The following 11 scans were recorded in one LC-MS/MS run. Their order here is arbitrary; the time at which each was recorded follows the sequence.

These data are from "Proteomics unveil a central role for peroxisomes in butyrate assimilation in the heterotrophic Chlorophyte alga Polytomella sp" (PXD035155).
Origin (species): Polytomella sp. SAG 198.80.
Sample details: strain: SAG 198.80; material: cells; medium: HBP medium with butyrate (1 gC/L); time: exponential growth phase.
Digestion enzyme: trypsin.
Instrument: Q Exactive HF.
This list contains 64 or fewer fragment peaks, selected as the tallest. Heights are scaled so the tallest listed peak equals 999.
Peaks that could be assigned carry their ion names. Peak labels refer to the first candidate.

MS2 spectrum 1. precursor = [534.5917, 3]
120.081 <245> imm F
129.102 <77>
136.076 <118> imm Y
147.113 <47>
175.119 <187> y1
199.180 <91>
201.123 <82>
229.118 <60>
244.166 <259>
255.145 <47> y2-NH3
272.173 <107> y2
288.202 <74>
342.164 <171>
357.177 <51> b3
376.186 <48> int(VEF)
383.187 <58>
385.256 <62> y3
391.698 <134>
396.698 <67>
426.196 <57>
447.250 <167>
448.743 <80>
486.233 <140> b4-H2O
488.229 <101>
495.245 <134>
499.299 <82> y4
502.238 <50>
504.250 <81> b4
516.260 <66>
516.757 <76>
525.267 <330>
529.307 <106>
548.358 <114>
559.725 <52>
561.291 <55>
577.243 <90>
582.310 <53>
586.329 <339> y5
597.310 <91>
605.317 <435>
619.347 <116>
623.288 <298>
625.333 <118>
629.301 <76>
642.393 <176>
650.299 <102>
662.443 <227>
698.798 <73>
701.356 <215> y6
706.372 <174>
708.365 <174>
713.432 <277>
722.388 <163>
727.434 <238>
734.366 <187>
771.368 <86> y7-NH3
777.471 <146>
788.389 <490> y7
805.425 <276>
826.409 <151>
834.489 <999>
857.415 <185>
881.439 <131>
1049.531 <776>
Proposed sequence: QVEFYFSDSNLPR
Assignment confidence: 99%
Recorded at 38.4 min

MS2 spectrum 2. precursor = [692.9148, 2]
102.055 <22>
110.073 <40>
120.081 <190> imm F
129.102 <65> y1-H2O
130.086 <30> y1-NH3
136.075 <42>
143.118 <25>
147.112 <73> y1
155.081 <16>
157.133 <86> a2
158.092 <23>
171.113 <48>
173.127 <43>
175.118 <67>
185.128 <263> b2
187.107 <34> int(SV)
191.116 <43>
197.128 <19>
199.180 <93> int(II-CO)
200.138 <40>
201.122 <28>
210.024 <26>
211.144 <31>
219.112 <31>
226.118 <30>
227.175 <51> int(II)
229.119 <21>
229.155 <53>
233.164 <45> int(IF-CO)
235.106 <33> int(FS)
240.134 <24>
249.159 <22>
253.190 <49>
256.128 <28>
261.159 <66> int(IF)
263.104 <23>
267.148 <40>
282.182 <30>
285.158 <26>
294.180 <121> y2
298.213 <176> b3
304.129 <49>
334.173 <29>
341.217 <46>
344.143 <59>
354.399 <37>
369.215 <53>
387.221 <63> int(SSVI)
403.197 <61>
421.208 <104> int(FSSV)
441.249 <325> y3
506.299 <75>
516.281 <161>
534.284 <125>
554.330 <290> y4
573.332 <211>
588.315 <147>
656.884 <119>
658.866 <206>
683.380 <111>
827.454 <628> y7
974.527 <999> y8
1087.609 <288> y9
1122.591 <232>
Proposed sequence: IAIIFSSVIFFK
Assignment confidence: 99%
Recorded at 63.7 min

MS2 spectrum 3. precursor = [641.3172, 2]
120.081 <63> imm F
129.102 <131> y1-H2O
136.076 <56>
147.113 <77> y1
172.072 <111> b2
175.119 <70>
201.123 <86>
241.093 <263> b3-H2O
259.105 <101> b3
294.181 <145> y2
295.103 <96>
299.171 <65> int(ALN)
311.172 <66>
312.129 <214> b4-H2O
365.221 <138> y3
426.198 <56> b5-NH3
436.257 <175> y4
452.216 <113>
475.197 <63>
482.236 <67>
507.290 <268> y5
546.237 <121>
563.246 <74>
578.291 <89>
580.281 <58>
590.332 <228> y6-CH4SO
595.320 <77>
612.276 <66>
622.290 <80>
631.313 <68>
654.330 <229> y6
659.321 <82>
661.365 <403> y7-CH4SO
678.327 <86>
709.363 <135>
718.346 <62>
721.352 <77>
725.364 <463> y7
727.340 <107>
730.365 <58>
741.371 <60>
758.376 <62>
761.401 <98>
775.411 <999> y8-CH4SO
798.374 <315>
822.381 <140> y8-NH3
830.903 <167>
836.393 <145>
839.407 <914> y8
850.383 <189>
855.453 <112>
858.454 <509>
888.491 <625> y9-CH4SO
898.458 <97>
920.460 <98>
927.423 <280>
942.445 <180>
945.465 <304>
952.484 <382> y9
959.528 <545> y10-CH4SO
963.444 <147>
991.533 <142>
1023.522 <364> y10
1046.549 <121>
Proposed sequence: NGSALNAM[+15.9949]AAAFK
Assignment confidence: 99%
Recorded at 16.7 min

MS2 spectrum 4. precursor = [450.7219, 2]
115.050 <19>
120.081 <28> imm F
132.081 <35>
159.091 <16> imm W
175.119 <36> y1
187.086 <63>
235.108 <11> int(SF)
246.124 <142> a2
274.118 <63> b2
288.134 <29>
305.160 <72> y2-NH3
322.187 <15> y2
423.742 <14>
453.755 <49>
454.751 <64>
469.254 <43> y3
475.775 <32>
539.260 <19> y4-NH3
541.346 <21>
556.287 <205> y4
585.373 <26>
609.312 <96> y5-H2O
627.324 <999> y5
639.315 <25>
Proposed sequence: SWASFFR
Assignment confidence: 99%
Recorded at 41.0 min

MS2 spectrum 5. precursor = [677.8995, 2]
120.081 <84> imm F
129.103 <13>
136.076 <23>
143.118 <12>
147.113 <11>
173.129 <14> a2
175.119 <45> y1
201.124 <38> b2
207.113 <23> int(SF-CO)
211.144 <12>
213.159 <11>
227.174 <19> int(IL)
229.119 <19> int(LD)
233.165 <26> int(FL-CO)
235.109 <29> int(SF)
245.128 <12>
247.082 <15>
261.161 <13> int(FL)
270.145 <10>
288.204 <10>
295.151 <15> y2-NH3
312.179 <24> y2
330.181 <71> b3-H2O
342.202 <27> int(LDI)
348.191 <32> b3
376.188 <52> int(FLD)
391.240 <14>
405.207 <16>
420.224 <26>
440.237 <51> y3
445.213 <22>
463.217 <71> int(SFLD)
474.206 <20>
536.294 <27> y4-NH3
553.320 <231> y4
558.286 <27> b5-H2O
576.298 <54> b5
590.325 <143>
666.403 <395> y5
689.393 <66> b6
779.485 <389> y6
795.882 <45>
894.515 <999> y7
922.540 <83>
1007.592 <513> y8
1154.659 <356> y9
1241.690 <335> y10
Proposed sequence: ISFLDILLQHR
Assignment confidence: 99%
Recorded at 57.8 min

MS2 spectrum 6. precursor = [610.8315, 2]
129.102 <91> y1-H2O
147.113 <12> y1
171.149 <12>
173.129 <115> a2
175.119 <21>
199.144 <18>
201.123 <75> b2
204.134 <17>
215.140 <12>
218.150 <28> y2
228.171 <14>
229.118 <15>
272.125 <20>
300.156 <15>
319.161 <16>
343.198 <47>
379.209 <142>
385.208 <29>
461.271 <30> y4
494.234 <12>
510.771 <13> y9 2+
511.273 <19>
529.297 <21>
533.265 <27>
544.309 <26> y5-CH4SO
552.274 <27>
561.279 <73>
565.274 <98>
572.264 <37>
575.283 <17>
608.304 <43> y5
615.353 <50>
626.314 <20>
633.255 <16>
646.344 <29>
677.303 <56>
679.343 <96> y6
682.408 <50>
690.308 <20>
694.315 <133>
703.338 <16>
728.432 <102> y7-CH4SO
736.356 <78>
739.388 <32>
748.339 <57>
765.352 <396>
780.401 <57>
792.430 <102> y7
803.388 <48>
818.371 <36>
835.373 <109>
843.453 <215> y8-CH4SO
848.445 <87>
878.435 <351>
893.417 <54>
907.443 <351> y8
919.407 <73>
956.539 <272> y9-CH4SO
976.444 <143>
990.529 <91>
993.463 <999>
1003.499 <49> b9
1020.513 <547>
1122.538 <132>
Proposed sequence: TVIDLAM[+15.9949]KDAK
Assignment confidence: 99%
Likely interfering peptide: VKDIAEADFGR/2 at m/z 610.82, with y1 (175.12), b2 (228.17), b3 (343.20), y3 (379.21), y4 (494.23), y5 (565.27), y6 (694.32), y7 (765.35), y8 (878.44), y9 (993.46)
Recorded at 14.5 min

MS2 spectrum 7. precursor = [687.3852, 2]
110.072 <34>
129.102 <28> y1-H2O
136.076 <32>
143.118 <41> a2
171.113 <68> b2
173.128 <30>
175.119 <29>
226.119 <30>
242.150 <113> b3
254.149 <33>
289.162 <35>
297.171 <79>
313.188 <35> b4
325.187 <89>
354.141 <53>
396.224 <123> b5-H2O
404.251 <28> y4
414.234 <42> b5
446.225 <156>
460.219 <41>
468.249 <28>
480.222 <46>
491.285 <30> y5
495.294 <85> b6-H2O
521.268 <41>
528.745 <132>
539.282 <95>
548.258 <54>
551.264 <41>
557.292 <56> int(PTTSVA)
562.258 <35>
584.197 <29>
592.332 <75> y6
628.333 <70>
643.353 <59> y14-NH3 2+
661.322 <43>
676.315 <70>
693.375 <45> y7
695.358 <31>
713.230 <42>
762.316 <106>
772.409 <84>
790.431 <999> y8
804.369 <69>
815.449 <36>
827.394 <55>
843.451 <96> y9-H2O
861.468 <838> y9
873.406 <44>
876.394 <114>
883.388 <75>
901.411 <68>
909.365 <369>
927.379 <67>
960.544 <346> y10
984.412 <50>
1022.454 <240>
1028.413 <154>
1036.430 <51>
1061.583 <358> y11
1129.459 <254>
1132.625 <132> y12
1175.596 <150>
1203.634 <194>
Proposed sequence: AVAATVAPTTSVASK
Assignment confidence: 99%
Recorded at 12.5 min

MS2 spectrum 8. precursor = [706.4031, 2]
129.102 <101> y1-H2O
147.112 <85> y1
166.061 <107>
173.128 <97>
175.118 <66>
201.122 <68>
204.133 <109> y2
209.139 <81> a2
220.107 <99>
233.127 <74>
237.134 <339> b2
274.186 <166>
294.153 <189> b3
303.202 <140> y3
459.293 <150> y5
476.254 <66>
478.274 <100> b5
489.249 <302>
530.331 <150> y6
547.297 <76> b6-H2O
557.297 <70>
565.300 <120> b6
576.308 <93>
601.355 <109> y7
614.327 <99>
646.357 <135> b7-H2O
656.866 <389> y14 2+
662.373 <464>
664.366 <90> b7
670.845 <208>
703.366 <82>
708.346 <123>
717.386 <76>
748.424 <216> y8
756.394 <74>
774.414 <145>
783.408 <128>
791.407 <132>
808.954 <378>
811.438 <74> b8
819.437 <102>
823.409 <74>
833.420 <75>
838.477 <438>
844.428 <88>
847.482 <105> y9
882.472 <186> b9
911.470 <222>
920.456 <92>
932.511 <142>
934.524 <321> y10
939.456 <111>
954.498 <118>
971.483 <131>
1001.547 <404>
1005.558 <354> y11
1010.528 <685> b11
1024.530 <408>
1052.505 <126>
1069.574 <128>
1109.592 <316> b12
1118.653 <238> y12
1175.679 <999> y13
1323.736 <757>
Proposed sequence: VHGLASVFAAGVVGK
Assignment confidence: 99%
Recorded at 32.4 min

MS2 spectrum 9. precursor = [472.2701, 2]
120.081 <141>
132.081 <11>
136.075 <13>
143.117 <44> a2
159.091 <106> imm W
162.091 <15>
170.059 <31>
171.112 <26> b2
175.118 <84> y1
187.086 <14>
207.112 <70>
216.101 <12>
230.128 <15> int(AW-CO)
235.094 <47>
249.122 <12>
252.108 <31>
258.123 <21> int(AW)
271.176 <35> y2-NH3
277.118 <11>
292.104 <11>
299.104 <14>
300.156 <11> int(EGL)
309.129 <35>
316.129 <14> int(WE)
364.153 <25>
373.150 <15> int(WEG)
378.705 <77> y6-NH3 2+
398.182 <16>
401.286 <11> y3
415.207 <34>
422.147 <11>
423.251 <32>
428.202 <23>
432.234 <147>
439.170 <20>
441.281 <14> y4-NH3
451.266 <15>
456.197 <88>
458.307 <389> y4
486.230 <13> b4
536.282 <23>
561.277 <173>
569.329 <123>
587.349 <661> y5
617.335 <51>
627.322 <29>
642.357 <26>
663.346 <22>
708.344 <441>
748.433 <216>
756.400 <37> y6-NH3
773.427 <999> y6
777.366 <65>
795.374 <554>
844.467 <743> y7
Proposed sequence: VAWEGLLR
Assignment confidence: 99%
Recorded at 37.1 min

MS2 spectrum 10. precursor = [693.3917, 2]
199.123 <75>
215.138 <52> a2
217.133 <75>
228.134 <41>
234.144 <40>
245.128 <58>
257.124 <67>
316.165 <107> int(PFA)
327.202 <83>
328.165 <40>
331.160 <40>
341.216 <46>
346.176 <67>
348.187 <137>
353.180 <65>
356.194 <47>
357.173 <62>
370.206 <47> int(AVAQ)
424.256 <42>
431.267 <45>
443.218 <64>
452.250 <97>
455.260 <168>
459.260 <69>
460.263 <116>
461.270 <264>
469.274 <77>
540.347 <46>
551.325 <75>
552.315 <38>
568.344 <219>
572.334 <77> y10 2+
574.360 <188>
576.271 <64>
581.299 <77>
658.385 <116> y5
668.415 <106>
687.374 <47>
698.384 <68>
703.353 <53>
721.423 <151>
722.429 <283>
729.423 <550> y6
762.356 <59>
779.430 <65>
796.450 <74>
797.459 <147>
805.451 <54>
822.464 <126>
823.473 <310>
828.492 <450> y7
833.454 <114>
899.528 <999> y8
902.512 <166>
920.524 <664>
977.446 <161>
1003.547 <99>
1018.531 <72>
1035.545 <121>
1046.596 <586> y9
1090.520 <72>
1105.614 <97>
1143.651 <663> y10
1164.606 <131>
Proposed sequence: LEPFAVAQEIIR
Assignment confidence: 99%
Recorded at 50.6 min

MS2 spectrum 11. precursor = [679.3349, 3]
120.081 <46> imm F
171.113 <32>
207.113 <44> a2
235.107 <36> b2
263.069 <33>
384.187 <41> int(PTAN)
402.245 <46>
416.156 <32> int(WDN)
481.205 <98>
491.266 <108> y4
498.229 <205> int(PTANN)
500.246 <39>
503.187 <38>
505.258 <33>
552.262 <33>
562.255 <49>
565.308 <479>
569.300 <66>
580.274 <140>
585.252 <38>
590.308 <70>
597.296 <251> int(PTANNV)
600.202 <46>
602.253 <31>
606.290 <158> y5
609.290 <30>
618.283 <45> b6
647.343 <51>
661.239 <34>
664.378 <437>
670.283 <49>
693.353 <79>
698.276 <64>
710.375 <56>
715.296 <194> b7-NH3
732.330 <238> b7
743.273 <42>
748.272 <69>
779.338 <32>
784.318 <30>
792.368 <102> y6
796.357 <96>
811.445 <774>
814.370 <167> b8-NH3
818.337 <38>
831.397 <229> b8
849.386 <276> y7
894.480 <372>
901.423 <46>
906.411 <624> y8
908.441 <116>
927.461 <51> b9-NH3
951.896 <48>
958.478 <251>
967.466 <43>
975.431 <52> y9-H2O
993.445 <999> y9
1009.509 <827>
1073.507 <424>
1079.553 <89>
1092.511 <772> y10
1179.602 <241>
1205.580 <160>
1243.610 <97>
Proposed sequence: FSPTANNVIVSGGWDNMVK
Assignment confidence: 99%
Likely interfering peptide: LGLDM[+15.9949]FVYQVR/2 at m/z 678.85, with b2 (171.11), y3 (402.25), y4 (565.31), y5 (664.38), y6 (811.45), y7 (958.48), y8 (1073.51), y10 (1243.61)
Recorded at 42.0 min